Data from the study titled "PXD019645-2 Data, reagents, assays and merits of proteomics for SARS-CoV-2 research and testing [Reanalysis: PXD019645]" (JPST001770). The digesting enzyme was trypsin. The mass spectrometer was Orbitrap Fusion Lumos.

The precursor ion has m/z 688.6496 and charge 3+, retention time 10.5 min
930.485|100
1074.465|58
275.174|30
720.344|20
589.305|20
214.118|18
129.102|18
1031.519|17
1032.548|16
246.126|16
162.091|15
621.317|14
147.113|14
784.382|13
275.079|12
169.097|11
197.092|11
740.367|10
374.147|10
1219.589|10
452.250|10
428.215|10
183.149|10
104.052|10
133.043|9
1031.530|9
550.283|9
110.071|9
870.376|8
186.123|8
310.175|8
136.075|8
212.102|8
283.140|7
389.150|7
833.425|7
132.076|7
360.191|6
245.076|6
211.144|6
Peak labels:
mz,ion
147.113,y1
310.175,y2
452.250,y4
589.305,y5
720.344,y6
833.425,y7
930.485,y8
1031.530,y9
1219.589,y11
214.118,b2
374.147,b3
129.102,y1-H2O
197.092,b2-NH3
186.123,a2
183.149,internal-PL-CO
211.144,internal-PL
245.076,internal-DE
275.079,internal-NC[+57.0215]
389.150,internal-C[+57.0215]LD
621.317,internal-PLMHAA
104.052,imm. M
110.071,imm. H
133.043,imm. C(cam)
136.075,imm. Y
Rank 1: VNC[+57.0215]LDENGMTPLMHAAYK (confidence 99%)
Molecular formula: C87H138N24O28S3; Precursor error: -0.2 ppm; Bond coverage: 11 of 17; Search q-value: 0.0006; Neutral mass: 2062.927 Da